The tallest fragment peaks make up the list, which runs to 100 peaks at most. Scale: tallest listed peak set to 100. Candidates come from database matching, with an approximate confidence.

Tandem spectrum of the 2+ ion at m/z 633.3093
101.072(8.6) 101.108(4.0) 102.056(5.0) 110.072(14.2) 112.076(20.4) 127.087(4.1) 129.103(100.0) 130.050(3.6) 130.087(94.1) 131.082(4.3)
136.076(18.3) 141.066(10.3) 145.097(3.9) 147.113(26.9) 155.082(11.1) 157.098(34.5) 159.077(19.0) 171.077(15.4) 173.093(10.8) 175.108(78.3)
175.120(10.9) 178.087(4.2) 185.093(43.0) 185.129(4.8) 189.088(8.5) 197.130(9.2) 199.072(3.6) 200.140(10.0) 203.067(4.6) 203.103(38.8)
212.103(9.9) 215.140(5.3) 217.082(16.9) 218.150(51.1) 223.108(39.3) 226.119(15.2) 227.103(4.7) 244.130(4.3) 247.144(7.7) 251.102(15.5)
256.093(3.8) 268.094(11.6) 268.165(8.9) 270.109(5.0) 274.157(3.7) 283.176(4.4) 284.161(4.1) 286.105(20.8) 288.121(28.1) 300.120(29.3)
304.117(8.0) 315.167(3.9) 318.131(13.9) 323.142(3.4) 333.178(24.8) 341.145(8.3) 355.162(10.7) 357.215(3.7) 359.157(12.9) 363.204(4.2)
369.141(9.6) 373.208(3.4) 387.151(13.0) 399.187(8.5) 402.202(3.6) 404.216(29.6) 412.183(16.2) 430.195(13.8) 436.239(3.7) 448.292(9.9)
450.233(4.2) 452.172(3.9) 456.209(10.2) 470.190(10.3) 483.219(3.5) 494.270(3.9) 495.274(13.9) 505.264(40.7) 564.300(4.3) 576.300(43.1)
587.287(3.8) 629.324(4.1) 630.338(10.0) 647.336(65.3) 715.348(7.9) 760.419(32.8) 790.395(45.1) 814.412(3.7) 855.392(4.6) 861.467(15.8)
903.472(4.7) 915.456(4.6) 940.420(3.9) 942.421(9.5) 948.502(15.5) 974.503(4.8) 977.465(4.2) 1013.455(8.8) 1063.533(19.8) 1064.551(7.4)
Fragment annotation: y1 +K 147.113, y2 +A 218.150, y3 +D 333.178, y4 +A 404.216, y5 +T 505.264, y6 +A 576.300, y7 +A 647.336, y8 +L 760.419, y9 +T 861.467, y10 +S 948.502, y11 +D 1063.533, b2 +TT 203.103, b3 +D 318.131, y1-H2O 129.103, y1-NH3 130.087, y2-H2O 200.140, y3-H2O 315.167, y7-H2O 629.324, b2-H2O 185.093, b3-H2O 300.120, b4-H2O 387.151, a2 175.108, int AT-CO 145.097, int AT-H2O 155.082, int ST-H2O 171.077, int AT 173.093, int LA 185.129, int ST 189.088, int TL-H2O 197.130, int TD-H2O 199.072, int DS 203.067, int TL 215.140, int TD 217.082, int AAT-H2O 226.119, int AAT 244.130, int TAD-H2O 270.109, int TDS-H2O 286.105, int TAD 288.121, int TDS 304.117, int TLAA 357.215, int ATAD 359.157, int STLA 373.208, Imm-K 101.108
Possible identities:
1) TTDSTLAATADAK 0.90
Elemental formula: C51H88N14O23 | Precursor mass error: -8.4 ppm | Intensity explained: 65% | Backbone bonds with an ion: 11 of 12 | Source protein: Tyrosine--tRNA ligase (NCU07755, Q7S1S3) | Organism: Neurospora crassa | Precursor neutral mass: 1264.604 Da

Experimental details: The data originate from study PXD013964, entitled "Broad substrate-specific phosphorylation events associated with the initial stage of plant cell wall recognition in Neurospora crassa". Sample: Neurospora crassa. Sample conditions: strain: FGSC 2489; genotype: wild type; medium: Vogel's salts, pre-grown on 2% sucrose; treatment: cellobiose; dose: 0.5%; time: 2 minute. The peptides come from proteins digested with trypsin. Instrument used: Q Exactive.